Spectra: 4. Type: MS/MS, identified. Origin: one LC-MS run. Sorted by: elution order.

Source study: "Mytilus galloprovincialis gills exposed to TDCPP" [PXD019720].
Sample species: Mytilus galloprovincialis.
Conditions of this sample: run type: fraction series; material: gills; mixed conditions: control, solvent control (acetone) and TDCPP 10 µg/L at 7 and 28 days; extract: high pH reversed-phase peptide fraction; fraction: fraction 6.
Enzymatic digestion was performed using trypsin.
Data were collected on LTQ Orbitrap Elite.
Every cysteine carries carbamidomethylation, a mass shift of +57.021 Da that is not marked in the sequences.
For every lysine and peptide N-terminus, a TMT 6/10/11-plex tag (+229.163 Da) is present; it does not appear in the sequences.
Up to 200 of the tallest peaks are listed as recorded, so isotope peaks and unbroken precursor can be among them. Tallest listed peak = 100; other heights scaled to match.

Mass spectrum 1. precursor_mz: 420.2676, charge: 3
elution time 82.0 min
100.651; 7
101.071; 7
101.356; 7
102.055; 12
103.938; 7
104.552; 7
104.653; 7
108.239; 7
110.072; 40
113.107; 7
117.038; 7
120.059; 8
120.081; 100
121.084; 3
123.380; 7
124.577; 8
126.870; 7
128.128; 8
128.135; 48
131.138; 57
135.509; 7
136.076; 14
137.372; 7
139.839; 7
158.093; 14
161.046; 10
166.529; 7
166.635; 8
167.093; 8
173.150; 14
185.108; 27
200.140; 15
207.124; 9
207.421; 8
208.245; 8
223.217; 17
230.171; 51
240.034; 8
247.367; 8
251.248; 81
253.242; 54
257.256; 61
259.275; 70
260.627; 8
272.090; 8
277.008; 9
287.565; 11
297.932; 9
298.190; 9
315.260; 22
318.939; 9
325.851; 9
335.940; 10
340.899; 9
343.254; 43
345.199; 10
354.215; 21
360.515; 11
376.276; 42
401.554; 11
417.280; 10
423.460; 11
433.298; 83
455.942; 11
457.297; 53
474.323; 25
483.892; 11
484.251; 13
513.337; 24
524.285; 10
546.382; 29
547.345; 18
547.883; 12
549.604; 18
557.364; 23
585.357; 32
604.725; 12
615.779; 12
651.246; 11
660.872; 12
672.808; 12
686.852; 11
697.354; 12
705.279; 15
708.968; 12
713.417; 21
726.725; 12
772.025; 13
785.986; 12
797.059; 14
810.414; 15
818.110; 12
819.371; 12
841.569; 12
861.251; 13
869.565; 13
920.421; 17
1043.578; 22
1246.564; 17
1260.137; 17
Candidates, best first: {"INQQLGK": 0.98}
Explained intensity: 29%
Identified fragments:
y2	433.298
reporter ion	131.138
b2	457.297
intact tag	230.171
reporter ion	128.135
b1	343.254
y1	376.276
b3	585.357
y3	546.382
a3	557.364
a1	315.260
b4	713.417
internal-NQQL	484.251
reporter ion	128.128
Imm-Q	101.071

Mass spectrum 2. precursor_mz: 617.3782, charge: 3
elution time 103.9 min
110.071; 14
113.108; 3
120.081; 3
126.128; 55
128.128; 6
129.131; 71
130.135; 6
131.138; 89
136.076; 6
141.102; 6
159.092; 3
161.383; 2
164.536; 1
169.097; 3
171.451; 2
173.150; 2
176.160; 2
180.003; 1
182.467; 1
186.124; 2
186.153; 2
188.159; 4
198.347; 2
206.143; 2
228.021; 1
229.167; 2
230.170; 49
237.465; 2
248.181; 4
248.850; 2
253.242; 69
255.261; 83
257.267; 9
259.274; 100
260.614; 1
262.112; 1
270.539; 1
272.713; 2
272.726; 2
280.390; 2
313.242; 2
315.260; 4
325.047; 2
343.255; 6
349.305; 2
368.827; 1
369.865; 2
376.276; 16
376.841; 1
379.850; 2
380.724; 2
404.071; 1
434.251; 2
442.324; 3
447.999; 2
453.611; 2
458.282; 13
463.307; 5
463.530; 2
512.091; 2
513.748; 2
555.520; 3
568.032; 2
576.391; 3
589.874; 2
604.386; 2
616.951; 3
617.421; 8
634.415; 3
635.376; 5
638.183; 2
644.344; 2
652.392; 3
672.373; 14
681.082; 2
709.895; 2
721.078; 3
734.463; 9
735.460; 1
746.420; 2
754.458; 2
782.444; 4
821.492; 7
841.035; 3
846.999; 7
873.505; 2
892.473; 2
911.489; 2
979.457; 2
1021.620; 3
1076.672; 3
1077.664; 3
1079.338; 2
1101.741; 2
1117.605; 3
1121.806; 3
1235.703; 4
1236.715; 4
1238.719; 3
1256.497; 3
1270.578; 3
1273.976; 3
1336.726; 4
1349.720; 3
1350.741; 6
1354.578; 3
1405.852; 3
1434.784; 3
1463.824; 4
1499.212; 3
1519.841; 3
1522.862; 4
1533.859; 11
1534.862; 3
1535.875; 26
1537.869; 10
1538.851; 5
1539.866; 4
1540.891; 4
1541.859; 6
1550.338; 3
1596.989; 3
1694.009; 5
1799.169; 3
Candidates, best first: {"LDVDKSGTLSK": 0.90}
Explained intensity: 37%
Identified fragments:
reporter ion	131.138
reporter ion	129.131
reporter ion	126.128
intact tag	230.170
y1	376.276
b4	672.373
b2	458.282
y5	734.463
y6	821.492
b1	343.255
reporter ion	128.128
reporter ion	130.135
y2	463.307
a1	315.260
y3	576.391
y7^2	589.874
y5+i	735.460

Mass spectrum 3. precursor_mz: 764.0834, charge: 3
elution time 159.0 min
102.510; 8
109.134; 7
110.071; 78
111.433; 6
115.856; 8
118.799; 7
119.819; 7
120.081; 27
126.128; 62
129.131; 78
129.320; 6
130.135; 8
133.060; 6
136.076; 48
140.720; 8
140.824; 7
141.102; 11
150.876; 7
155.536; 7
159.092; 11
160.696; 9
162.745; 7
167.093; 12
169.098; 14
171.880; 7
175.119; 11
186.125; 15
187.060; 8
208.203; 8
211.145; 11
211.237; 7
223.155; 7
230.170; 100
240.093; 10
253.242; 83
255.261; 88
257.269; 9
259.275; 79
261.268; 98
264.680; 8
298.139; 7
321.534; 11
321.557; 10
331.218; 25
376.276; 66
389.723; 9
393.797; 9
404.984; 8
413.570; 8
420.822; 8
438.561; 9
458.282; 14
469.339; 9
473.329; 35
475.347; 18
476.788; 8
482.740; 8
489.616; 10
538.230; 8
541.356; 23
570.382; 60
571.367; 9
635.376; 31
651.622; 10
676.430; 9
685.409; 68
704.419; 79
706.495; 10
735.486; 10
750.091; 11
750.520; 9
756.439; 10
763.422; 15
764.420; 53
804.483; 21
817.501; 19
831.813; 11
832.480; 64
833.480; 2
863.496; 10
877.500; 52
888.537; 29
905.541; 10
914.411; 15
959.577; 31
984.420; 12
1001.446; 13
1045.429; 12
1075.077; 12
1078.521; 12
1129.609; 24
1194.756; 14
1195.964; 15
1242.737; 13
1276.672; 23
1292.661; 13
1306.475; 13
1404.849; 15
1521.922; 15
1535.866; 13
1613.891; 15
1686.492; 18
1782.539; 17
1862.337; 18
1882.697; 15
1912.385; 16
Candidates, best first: {"TPLYLAAMEGHLECVK": 0.99}
Explained intensity: 34%
Identified fragments:
intact tag	230.170
b4	704.419
reporter ion	129.131
Imm-H	110.071
y1	376.276
reporter ion	126.128
y5	877.500
Imm-Y	136.076
y3	635.376
b7	959.577
b6	888.537
b1	331.218
b3	541.356
b10	1276.672
b5	817.501
y2	475.347
reporter ion	130.135

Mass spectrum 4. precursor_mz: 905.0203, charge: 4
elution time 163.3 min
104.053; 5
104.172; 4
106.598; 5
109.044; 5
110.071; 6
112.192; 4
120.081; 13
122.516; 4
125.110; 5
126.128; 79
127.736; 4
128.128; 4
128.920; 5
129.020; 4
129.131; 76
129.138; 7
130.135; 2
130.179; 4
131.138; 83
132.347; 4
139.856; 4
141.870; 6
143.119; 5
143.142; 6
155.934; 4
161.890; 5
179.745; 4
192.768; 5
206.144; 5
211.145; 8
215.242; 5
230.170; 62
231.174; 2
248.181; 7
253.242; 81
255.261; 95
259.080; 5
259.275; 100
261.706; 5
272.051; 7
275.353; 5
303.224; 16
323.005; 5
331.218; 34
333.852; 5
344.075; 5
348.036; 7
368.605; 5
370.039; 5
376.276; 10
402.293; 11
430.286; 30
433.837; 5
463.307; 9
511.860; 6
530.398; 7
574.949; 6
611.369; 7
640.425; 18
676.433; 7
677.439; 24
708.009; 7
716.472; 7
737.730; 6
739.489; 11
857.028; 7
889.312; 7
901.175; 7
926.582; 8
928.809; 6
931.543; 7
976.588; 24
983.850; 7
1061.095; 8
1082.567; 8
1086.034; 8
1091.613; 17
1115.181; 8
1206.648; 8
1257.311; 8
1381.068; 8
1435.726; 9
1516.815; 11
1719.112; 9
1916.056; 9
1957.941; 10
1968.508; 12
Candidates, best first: {"TVPLVNTVKDWDVQKDDAEVTLSK": 0.90}
Explained intensity: 44%
Identified fragments:
reporter ion	131.138
reporter ion	126.128
reporter ion	129.131
intact tag	230.170
b1	331.218
b2	430.286
y4	677.439
y7	976.588
b4	640.425
y8	1091.613
a1	303.224
b5	739.489
a2	402.293
y1	376.276
y2	463.307
y9	1206.648
reporter ion	129.138
reporter ion	128.128
reporter ion	130.135
intact tag+i	231.174